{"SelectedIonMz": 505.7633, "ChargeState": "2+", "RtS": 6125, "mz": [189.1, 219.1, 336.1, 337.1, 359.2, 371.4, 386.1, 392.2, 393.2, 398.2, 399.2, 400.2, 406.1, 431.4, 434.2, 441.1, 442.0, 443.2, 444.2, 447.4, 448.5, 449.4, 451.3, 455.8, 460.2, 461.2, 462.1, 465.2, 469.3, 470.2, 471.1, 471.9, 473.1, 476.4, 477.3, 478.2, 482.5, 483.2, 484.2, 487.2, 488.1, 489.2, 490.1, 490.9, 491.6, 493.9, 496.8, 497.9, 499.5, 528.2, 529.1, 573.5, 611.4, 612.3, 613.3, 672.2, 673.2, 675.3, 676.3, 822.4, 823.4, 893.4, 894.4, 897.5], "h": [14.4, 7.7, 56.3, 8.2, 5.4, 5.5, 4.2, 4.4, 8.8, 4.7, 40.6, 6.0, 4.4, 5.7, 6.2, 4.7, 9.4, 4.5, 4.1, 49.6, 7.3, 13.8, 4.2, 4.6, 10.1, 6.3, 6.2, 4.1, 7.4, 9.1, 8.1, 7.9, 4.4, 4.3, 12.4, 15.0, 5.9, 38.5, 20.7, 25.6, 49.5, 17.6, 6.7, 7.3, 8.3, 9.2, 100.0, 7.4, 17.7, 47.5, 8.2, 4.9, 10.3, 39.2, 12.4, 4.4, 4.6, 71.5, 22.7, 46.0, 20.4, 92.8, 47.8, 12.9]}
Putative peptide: IEGVEFFAV - 0.99
Formula: C49H71N9O14; Calculated mass: 1009.5120 Da; Error: -0.0 ppm; Intensity explained: 59%; Protein: Cell division protein FtsZ (ftsZ, P0A9A8); Location: 34-42; Organism: Escherichia coli; Precursor neutral mass: 1009.512 Da; Specificity: one end was not made by the enzyme; Order taken from the database: E2-V4
Peak assignments:
ion	m/z
prec-H2O++	496.8
b8	893.4
b6	675.3
y3	336.1
b8 isotope	894.4
b5	528.2
b7	822.4
b4	399.2
y5	612.3
y4	483.2
b6 isotope	676.3
b7 isotope	823.4
y2	189.1
y8	897.5
y5 isotope	613.3
b5 isotope	529.1
b4 isotope	400.2

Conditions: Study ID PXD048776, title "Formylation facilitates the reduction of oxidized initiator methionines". Organism of origin: Escherichia coli. The sample: method: C18 nanoLC, Orbitrap Fusion Lumos, positive mode, DDA CID. The digest was prepared with trypsin. MS/MS fragmentation: CID. Fragment tolerance: 0.5 m/z.